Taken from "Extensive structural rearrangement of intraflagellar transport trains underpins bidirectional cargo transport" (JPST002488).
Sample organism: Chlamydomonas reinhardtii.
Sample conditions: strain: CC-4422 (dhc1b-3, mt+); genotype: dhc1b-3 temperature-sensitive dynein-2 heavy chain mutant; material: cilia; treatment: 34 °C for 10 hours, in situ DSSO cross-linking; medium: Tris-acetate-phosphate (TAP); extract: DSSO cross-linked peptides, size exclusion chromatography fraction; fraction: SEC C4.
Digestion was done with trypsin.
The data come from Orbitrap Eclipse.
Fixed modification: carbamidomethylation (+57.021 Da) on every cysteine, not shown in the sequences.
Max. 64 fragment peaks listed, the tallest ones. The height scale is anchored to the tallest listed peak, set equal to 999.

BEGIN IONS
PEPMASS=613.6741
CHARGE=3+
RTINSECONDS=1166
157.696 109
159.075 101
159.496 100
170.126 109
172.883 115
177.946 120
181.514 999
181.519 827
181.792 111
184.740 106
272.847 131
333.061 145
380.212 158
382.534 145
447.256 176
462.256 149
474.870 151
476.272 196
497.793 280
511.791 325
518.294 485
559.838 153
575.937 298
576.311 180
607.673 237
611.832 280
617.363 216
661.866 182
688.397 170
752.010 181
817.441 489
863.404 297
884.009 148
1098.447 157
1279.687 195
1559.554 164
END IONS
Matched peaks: 447.26 [y5] | 518.29 [y6] | 617.36 [y7] | 688.40 [y8] | 817.44 [y9] | 462.26 [b10 2+] | 511.79 [b11 2+] | 576.31 [b12 2+] | 611.83 [b13 2+] | 607.67 [precursor-H2O 3+]
Assignment: APSRKPSAAGVEAVAAAASK
Posterior probability: 0.90
Error: -0.3 ppm
Bond coverage: 6 of 19
Protein: Uncharacterized protein (CHLRE_15g639100v5, A0A2K3CWR1)
Position in protein: 785-804
Observed mass: 1838.000 Da
Residues the ladder does not order: A1-G10, A16-K20